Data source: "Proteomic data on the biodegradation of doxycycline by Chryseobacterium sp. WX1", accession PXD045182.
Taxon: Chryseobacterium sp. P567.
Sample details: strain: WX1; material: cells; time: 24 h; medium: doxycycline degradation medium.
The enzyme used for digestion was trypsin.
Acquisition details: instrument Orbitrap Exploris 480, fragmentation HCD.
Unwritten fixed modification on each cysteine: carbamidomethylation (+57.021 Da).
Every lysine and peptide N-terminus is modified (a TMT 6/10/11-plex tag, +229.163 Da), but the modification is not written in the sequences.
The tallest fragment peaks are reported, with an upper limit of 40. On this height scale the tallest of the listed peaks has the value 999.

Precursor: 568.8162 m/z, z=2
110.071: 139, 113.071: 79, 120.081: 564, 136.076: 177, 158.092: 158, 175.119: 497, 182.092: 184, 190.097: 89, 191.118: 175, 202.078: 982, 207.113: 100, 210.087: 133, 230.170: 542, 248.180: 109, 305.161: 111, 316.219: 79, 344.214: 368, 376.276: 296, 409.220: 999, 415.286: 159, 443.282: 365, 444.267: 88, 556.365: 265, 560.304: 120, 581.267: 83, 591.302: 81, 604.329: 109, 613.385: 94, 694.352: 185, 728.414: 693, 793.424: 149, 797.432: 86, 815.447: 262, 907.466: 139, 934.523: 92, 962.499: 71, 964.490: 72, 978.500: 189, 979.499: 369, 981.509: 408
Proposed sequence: NVIGDSFR
Estimated confidence: almost certain
Modified residues: only the fixed ones
Formula: C47[13C]4H82N13[15N]O15
Calculated mass: 1135.6189 Da
Mass error: -0.9 ppm
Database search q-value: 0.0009
Ion assignments: imm(F) = 120.081, y1-NH3 = 158.092, y1 = 175.119, cleaved tag = 230.170, y2-NH3 = 305.161, a1 = 316.219, b1 = 344.214, y3 = 409.220, a2 = 415.286, b2 = 443.282, b3 = 556.365, parent-NH3++ = 560.304, y5 = 581.267, b4 = 613.385, y6 = 694.352, b5 = 728.414, y7 = 793.424, b6-H2O = 797.432, b6 = 815.447